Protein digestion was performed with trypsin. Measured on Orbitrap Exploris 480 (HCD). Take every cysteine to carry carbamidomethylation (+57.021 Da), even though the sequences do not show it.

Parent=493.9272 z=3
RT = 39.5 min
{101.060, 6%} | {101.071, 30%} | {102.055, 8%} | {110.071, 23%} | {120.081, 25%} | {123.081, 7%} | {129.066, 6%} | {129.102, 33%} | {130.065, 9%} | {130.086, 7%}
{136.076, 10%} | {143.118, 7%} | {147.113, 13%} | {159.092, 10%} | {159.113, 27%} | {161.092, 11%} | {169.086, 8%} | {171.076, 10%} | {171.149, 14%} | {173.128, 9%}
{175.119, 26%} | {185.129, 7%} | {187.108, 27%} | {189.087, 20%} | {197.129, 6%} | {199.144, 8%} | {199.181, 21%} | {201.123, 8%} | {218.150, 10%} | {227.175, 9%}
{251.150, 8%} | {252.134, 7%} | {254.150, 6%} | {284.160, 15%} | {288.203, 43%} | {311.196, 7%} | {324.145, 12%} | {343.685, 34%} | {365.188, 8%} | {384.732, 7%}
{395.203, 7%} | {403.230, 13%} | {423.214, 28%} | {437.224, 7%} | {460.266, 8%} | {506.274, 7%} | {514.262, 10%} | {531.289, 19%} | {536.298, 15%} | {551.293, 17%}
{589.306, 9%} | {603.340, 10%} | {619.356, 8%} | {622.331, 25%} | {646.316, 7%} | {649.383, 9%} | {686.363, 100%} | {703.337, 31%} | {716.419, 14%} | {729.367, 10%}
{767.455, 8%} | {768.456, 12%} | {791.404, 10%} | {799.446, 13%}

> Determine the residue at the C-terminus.
Residue: arginine (R).

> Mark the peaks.
175.119,y1 +R
288.203,y2 +L
403.230,y3 +D
531.289,y4 +Q
646.316,y5 +D
703.337,y6 +G
423.214,b3 +VWH
536.298,b4 +I
649.383,b5 +L
514.262,y4-NH3
589.306,y10-NH3++
101.071,imm(Q)
110.071,imm(H)
159.092,imm(W)

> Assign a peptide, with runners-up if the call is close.
VWHILQGDQDLR (very high)

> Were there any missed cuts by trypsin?
It has none.

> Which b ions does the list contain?
b3, b4 and b5.